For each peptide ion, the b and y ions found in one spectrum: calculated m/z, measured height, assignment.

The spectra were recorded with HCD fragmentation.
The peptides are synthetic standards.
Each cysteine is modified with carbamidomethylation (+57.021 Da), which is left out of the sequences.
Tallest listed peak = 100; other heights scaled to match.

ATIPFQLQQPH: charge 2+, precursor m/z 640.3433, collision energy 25
156.08	1	y1
173.09	3	b2
253.13	5	y2
286.18	1	b3
375.70	1	y6^2
381.19	2	y3
383.23	1	b4
449.23	1	y7^2
497.76	100	y8^2
509.25	3	y4
530.30	1	b5
554.30	13	y9^2
604.82	1	y10^2
622.33	4	y5
658.36	1	b6
750.39	3	y6
771.44	1	b7
897.46	3	y7
899.50	1	b8
994.51	29	y8
1027.56	1	b9
1107.59	1	y9

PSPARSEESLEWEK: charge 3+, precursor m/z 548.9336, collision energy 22
147.11	3	y1
185.09	27	b2
353.18	1	b4
363.18	1	b7^2
460.72	1	y7^2
462.23	3	y3
527.76	1	b10^2
591.28	1	y4
592.28	3	b11^2
646.81	1	y10^2
682.33	3	y11^2
685.32	1	b12^2
730.85	100	y12^2
749.84	2	b13^2
774.37	23	y13^2

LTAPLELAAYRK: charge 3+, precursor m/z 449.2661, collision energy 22
147.11	2	y1
215.14	17	b2
425.74	2	y7^2
466.28	2	y3
482.28	2	y8^2
530.81	54	y9^2
537.31	4	y4
566.33	100	y10^2
608.35	7	y5
616.85	59	y11^2
625.36	2	b6
721.44	3	y6

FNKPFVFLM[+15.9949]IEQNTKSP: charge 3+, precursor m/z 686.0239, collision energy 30
116.07	100	y1
203.10	72	y2
262.12	17	b2
331.20	11	y3
367.21	2	b6^2
390.21	10	b3
432.25	7	y4
440.74	10	b7^2
487.27	2	b4
497.28	10	b8^2
546.29	8	y5
570.80	11	b9^2
634.33	8	b5
674.35	14	y6
691.86	3	b11^2
733.40	33	b6
785.40	5	y13^2
803.39	27	y7
863.44	8	b14^2
880.47	44	b7
897.98	4	y15^2
916.47	23	y8
971.00	13	b16^2
993.56	23	b8
1063.51	14	y9
1140.59	13	b9
1253.68	4	b10

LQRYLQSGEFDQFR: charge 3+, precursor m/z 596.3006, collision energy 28
175.12	13	y1
225.63	1	y3^2
242.15	17	b2
281.16	4	b4^2
283.14	3	y4^2
322.19	21	y2
337.70	11	b5^2
356.67	30	y5^2
398.25	15	b3
401.73	22	b6^2
445.25	12	b7^2
449.71	2	y7^2
450.25	49	y3
473.76	9	b8^2
493.22	6	y8^2
538.28	11	b9^2
557.25	3	y9^2
561.31	27	b4
565.27	79	y4
611.81	1	b10^2
613.79	1	y10^2
669.33	2	b11^2
674.40	52	b5
695.33	3	y11^2
712.34	100	y5
773.38	28	y12^2
802.46	35	b6
837.41	20	y13^2
841.38	27	y6
889.49	9	b7
898.41	43	y7
946.51	12	b8
985.44	64	y8
1075.55	16	b9
1113.50	5	y9
1222.62	1	b10
1226.58	1	y10
1337.65	1	b11

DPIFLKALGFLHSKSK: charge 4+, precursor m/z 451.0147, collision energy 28
147.11	3	y1
213.09	19	b2
225.14	1	y4^2
234.14	3	y2
293.67	7	y5^2
301.84	2	y8^3
326.17	12	b3
339.53	3	y9^3
350.21	5	y6^2
357.71	1	b6^2
362.24	2	y3
363.21	3	y10^3
393.23	2	b7^2
405.91	12	y11^3
423.75	5	y7^2
443.61	24	y12^3
449.27	14	y4
449.77	1	b8^2
451.60	1	b12^3
452.26	60	y8^2
473.24	8	b4
492.63	85	y13^3
508.80	22	y9^2
530.32	100	y14^3
544.32	40	y10^2
552.32	1	b15^3
562.67	27	y15^3
586.32	16	b5
586.33	16	y5
608.36	19	b11^2
608.36	19	y11^2
664.91	14	y12^2
699.41	3	y6
714.42	1	b6
738.44	8	y13^2
785.46	3	b7
794.98	1	y14^2
846.48	1	y7
903.50	3	y8
1087.63	1	y10

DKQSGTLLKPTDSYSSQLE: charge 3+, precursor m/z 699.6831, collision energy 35
148.06	100	y1
230.11	1	b4^2
244.13	19	b2
261.14	75	y2
365.69	1	b7^2
372.19	18	b3
389.20	2	y3
422.23	1	b8^2
459.22	7	b4
476.24	1	y4
516.24	4	b5
585.33	3	b11^2
617.29	8	b6
642.84	12	b12^2
686.36	21	b13^2
730.37	10	b7
767.89	10	b14^2
811.41	8	b15^2
843.46	20	b8
854.92	7	b16^2
863.43	10	y16^2
918.95	7	b17^2
971.55	8	b9

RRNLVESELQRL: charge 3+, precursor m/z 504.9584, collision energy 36
132.10	6	y1
157.11	9	b2^2
214.13	22	b3^2
270.67	13	b4^2
288.20	7	y2
320.21	9	b5^2
384.73	28	b6^2
416.26	34	y3
428.24	8	b7^2
492.76	100	b8^2
529.35	46	y4
540.34	3	b4
549.31	32	b9^2
613.34	40	b10^2
658.39	24	y5
678.88	3	y11^2
745.42	66	y6
874.46	65	y7
973.53	17	y8
984.52	4	b8
1086.62	8	y9
1200.66	6	y10

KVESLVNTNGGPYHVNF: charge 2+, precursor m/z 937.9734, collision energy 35
166.09	30	y1
228.17	55	b2
357.21	67	b3
444.25	28	b4
516.26	100	y4
550.29	18	b11^2
557.33	67	b5
656.40	71	b6
748.88	52	b14^2
776.37	28	y6
798.41	25	b15^2
833.39	32	y7
855.43	22	b16^2
890.42	40	y8
1004.46	28	y9
1099.57	46	b11
1105.51	58	y10
1219.55	61	y11
1318.62	47	y12
1359.69	46	b13

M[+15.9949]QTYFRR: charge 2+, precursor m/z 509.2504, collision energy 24
175.12	100	y1
276.10	50	b2
371.70	15	y5^2
377.15	19	b3
435.73	10	y6^2
478.29	15	y3
641.35	15	y4
742.40	38	y5
843.38	51	b6

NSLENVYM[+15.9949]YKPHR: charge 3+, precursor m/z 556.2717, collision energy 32
175.12	26	y1
202.08	35	b2
205.12	1	y3^2
312.18	4	y2
315.17	20	b3
350.70	2	y5^2
409.23	100	y3
424.22	9	y6^2
444.21	4	b4
505.75	48	y7^2
537.33	19	y4
555.28	23	y8^2
558.25	1	b5
612.30	48	y9^2
657.32	1	b6
676.82	65	y10^2
700.39	28	y5
733.37	33	y11^2
776.88	7	y12^2
847.42	15	y6
1010.49	23	y7
1109.56	4	y8
1223.60	4	y9
1352.64	1	y10

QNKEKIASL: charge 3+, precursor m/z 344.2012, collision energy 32
132.10	100	y1
219.13	29	y2
243.11	7	b2
500.25	43	b4
531.35	4	y5
628.34	4	b5